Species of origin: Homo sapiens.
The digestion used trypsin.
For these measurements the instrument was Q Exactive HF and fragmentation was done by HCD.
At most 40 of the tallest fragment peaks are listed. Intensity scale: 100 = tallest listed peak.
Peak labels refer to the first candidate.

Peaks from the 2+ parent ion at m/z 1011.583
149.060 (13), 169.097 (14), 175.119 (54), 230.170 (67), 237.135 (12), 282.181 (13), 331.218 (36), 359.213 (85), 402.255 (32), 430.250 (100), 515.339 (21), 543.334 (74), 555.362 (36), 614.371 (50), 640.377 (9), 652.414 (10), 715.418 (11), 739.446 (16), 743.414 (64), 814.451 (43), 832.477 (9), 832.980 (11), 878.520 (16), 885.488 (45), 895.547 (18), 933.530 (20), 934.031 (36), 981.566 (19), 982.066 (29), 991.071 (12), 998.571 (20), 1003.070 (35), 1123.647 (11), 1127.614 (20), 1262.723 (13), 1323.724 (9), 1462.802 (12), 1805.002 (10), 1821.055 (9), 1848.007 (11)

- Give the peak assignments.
  y1 +R 175.119, y5 555.362, y8 +SPR 895.547, y12(2+) 640.377, y16(2+) 832.477, b1 +[+229.1629]-E 359.213, b2 +A 430.250, b3 +L 543.334, b4 +A 614.371, b5 +E 743.414, b6 +A 814.451, b7 +A 885.488, b8 +L 998.571, b9 +E 1127.614, y8-NH3 878.520, y12-NH3 1262.723, y14-NH3 1462.802, a1 331.218, a2 402.255, a3 515.339, a5 715.418, precursor-NH3(2+) 1003.070, int PA 169.097, int PAL 282.181, cleaved tag 230.170, y16(2+) M+1 832.980

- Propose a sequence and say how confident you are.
  * [+229.1629]-EALAEAALESPRPALVR - very strong, 99%

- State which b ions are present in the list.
  b1, b2, b3, b4, b5, b6, b7, b8 and b9.